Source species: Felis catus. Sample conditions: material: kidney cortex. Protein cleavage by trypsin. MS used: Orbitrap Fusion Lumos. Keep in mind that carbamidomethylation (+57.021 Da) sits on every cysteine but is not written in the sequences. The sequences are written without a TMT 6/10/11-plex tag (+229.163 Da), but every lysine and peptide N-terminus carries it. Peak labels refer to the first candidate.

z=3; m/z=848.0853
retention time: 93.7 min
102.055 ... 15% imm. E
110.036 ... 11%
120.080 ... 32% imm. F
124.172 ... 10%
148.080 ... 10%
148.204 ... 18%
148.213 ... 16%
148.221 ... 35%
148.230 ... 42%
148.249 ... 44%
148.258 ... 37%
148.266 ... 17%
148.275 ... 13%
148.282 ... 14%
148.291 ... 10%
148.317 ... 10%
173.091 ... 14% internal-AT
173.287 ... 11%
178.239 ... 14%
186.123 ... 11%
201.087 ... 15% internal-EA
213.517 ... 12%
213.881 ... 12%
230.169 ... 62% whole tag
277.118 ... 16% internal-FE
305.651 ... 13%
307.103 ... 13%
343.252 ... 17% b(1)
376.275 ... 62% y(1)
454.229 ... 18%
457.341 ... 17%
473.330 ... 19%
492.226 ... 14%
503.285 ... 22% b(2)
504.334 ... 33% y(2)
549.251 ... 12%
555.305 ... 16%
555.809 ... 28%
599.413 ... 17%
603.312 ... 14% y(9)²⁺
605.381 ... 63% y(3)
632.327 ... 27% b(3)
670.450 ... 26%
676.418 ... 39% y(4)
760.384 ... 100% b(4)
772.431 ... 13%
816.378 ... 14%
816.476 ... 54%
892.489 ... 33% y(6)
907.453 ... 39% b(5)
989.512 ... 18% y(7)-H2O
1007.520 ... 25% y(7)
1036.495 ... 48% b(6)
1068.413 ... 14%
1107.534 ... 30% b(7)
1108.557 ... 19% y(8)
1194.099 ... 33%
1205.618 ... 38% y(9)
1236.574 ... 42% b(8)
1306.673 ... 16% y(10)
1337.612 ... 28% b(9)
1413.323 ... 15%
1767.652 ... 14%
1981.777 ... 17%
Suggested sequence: ICEQFEAETPTDSEATQK, 99%
Modifications: only the fixed ones
Formula: C102[13C]8H174N24[15N]2O40S
Calculated mass: 2541.2310 Da
Precursor mass error: +1.2 ppm
Bond coverage: 16 of 17
Protein match: Peroxisomal biogenesis factor 19 (PEX19, A0ABI7WXI1)
Location: 327-344
Taxon: Felis catus